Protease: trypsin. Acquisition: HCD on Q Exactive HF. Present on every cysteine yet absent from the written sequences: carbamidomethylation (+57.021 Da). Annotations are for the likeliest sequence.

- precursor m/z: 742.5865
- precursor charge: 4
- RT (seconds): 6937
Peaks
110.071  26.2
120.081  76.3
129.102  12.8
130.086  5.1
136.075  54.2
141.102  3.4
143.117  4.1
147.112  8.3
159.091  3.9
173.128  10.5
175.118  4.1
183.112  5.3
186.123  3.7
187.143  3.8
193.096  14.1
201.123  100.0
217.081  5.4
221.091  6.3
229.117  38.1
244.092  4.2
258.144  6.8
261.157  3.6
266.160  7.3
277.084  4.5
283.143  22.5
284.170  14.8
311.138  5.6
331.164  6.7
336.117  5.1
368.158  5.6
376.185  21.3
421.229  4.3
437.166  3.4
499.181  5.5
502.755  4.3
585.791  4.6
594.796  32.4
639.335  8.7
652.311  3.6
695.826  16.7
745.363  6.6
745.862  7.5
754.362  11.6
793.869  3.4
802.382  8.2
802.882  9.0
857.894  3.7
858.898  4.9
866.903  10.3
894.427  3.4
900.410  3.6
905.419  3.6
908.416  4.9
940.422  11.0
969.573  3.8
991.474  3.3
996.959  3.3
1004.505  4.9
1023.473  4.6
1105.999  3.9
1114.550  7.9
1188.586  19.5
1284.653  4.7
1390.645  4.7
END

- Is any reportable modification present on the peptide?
  Yes, the following: oxidation on M10.

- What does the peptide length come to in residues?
  A total of 25 residues.

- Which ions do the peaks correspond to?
  147.112 = y1, 284.170 = y2, 421.229 = y3, 639.335 = y5, 754.362 = y6, 1004.505 = y8, 502.755 = y8²⁺, 1188.586 = y10, 594.796 = y10²⁺, 652.311 = y11²⁺, 1390.645 = y12, 695.826 = y12²⁺, 745.363 = y13²⁺, 802.382 = y14²⁺, 866.903 = y15²⁺, 940.422 = y16²⁺, 996.959 = y17²⁺, 229.117 = b2, 376.185 = b3, 129.102 = y1-H2O, 130.086 = y1-NH3, 266.160 = y2-H2O, 585.791 = y10-H2O²⁺, 793.869 = y14-NH3²⁺, 857.894 = y15-H2O²⁺, 908.416 = y16-CH4SO²⁺, 201.123 = a2, 193.096 = int(YG-CO), 217.081 = int(DT), 221.091 = int(YG), 244.092 = int(EN), 261.157 = int(LF), 277.084 = int(M[+15.9949]E), 283.143 = int(FY-CO), 311.138 = int(FY), 336.117 = int(GYD), 368.158 = int(FYG), 437.166 = int(GYDT), 499.181 = int(YGYD), 110.071 = imm. H, 120.081 = imm. F, 136.075 = imm. Y, 745.862 = y13²⁺ iso1, 802.882 = y14²⁺ iso1

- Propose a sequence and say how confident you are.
  DLFYGYDTLM[+15.9949]ENVSDPSHIDFAHHK
Chance of being right: 0.99

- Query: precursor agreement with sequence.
  Theoretical m/z = 742.5868, thus error = -0.4 ppm.

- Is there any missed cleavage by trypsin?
  No missed sites.

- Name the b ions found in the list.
  b2 and b3.